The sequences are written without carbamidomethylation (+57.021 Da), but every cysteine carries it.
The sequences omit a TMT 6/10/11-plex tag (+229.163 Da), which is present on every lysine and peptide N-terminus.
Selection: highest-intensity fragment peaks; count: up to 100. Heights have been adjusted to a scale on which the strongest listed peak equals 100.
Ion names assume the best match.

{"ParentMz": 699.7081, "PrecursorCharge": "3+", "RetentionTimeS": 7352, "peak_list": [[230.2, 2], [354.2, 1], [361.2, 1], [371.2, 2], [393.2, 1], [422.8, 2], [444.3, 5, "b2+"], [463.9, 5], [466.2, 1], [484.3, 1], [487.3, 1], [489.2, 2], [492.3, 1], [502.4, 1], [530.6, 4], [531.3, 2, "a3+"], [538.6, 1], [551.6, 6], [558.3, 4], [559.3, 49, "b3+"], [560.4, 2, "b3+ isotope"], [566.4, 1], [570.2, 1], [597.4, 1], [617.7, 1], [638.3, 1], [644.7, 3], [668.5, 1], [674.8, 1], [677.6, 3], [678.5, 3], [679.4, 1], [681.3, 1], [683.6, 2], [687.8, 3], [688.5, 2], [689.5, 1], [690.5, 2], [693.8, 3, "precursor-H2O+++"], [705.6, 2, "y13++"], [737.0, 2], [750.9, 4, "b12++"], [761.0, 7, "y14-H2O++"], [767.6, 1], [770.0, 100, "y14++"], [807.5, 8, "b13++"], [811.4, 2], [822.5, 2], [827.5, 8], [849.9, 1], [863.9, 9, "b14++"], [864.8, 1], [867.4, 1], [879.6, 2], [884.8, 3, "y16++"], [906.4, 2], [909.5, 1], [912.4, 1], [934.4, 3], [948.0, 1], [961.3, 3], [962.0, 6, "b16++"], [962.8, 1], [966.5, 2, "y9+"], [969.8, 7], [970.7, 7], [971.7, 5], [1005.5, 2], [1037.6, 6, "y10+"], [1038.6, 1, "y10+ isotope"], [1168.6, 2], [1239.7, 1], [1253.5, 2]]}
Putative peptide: VDDERSEASGPQLLPVR (firm, 99%)
Mods: only the fixed ones
Monoisotopic mass: 2096.1065 Da
Precursor mass error: -1.9 ppm
Intensity explained: 62%
Cleavages seen: 10 of 16
Protein: NAD kinase 2, mitochondrial (Nadk2, Q1HCL7)
Protein positions: 240-256
Organism: Rattus norvegicus
Neutral mass: 2096.102 Da
Order not shown by the fragments: R5-E7, S9-Q12, P15-V16

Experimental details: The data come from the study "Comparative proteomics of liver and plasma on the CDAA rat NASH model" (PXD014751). Taxon: Rattus norvegicus. Sample conditions: strain: Han Wistar (RjHan:WI); time: 12 weeks on diet; diet: CDAA and CSAA animals mixed in one TMT plex. Protease: trypsin. The instrument was Orbitrap Fusion Lumos, and the fragmentation method was CID. MS2 resolution: low (0.5 m/z tolerance).